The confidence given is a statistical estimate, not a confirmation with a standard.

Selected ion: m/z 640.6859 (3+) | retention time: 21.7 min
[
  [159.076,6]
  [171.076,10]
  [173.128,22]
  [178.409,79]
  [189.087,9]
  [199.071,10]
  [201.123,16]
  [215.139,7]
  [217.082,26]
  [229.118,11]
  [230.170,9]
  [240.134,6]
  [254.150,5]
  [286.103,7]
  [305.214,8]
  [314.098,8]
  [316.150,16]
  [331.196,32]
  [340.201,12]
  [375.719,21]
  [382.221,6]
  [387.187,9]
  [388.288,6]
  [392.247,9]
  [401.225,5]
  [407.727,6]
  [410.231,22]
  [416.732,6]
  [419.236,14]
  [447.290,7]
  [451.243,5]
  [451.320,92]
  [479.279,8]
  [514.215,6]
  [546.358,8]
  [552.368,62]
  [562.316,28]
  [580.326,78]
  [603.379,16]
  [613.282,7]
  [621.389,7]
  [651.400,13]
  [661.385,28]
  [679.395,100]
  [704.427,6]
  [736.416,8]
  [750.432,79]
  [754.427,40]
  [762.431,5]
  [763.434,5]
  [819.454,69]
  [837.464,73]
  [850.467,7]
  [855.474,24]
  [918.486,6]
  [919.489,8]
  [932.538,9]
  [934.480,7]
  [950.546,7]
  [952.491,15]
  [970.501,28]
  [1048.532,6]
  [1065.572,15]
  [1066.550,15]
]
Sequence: [+304.2071]-SSTVASLDTDSTK[+304.2071]
Confidence: 99%
Mods: a TMTpro tag on the N-terminus and a TMTpro tag on K13
Monoisotopic mass: 1919.0344 Da
Backbone bonds with an ion: 11 of 12
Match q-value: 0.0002
Protein match: Integrin beta-1-binding protein 1 (ITGB1BP1, O14713)
Organism: Homo sapiens
Precursor neutral mass: 1919.036 Da
Stretches of unproven order: D10-S11
Explained peaks:
| m/z | ion |
|---|---|
| 451.320 | y(1) |
| 552.368 | y(2) |
| 754.427 | y(4) |
| 855.474 | y(5) |
| 970.501 | y(6) |
| 392.247 | b(1) |
| 479.279 | b(2) |
| 580.326 | b(3) |
| 679.395 | b(4) |
| 750.432 | b(5) |
| 837.464 | b(6) |
| 950.546 | b(7) |
| 1065.572 | b(8) |
| 621.389 | y(3)-H2O |
| 736.416 | y(4)-H2O |
| 419.236 | y(5)-H2O²⁺ |
| 952.491 | y(6)-H2O |
| 1066.550 | y(7)-NH3 |
| 562.316 | b(3)-H2O |
| 661.385 | b(4)-H2O |
| 819.454 | b(6)-H2O |
| 932.538 | b(7)-H2O |
| 651.400 | a(4) |
| 159.076 | int AS |
| 171.076 | int ST-H2O |
| 173.128 | int TV-CO |
| 189.087 | int ST |
| 199.071 | int DT-H2O |
| 201.123 | int TV |
| 217.082 | int DT |
| 229.118 | int LD |
| 316.150 | int SLD |
| 387.187 | int ASLD |
| 305.214 | whole tag |

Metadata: organism=Homo sapiens. The sample: strain: HCT116; material: cell lysate; extract: soluble fraction after 48-58 °C heat gradient; multiplexed treatments: water control, O-acetyl-ADP-ribose, ADP-ribose, nicotinamide, NAD, AMP (1 mM each). The digesting enzyme was trypsin. Precursors were fragmented using HCD; instrument: Orbitrap Fusion Lumos.